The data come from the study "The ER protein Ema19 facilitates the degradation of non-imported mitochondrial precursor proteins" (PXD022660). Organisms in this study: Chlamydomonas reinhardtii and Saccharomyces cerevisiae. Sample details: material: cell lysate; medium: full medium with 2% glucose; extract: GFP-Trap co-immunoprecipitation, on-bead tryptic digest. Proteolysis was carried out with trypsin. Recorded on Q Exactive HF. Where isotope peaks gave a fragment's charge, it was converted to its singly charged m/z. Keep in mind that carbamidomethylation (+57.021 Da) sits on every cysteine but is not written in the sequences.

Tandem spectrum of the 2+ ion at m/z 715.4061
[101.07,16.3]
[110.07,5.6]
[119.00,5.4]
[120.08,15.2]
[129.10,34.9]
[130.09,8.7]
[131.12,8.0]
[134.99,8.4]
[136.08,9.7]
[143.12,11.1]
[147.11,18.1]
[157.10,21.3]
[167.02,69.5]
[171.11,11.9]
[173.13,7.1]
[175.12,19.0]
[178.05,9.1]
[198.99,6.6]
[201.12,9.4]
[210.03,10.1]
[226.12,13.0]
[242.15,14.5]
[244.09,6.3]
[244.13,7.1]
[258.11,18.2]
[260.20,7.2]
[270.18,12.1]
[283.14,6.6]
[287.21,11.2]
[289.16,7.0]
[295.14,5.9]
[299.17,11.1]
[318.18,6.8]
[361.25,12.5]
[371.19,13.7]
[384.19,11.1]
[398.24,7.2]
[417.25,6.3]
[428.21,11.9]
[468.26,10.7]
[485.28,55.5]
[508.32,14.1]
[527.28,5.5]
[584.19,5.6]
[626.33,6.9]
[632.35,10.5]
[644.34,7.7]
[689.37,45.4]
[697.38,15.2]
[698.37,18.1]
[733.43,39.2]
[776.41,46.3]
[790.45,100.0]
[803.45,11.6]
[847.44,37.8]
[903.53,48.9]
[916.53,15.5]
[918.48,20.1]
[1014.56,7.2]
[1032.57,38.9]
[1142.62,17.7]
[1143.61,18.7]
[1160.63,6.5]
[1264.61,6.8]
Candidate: VGLQELGPQFTLK, probability 0.99
Modifications: none
Calculated mass: 1428.7977 Da
Share of listed intensity explained: 52%
Backbone bonds with an ion: 10 of 12
Observed mass: 1428.798 Da
Order taken from the database: V1-G2, P8-Q9
Labelled peaks:
[101.07,16.3] immonium Q
[110.07,5.6] none
[119.00,5.4] none
[120.08,15.2] immonium F
[129.10,34.9] a2
[130.09,8.7] y1-NH3
[131.12,8.0] none
[134.99,8.4] none
[136.08,9.7] none
[143.12,11.1] internal-GL-CO
[147.11,18.1] y1
[157.10,21.3] b2
[167.02,69.5] none
[171.11,11.9] internal-GL
[173.13,7.1] none
[175.12,19.0] none
[178.05,9.1] none
[198.99,6.6] none
[201.12,9.4] none
[210.03,10.1] none
[226.12,13.0] internal-PQ
[242.15,14.5] internal-LQ
[244.09,6.3] none
[244.13,7.1] none
[258.11,18.2] internal-QE
[260.20,7.2] y2
[270.18,12.1] b3
[283.14,6.6] internal-GPQ
[287.21,11.2] none
[289.16,7.0] none
[295.14,5.9] none
[299.17,11.1] internal-GLQ
[318.18,6.8] none
[361.25,12.5] y3
[371.19,13.7] internal-LQE
[384.19,11.1] none
[398.24,7.2] b4
[417.25,6.3] none
[428.21,11.9] internal-GLQE
[468.26,10.7] none
[485.28,55.5] none
[508.32,14.1] y4
[527.28,5.5] b5
[584.19,5.6] none
[626.33,6.9] none
[632.35,10.5] none
[644.34,7.7] none
[689.37,45.4] none
[697.38,15.2] b7
[698.37,18.1] none
[733.43,39.2] y6
[776.41,46.3] none
[790.45,100.0] y7
[803.45,11.6] none
[847.44,37.8] none
[903.53,48.9] y8
[916.53,15.5] none
[918.48,20.1] none
[1014.56,7.2] y9-H2O
[1032.57,38.9] y9
[1142.62,17.7] y10-H2O
[1143.61,18.7] y10-NH3
[1160.63,6.5] y10
[1264.61,6.8] none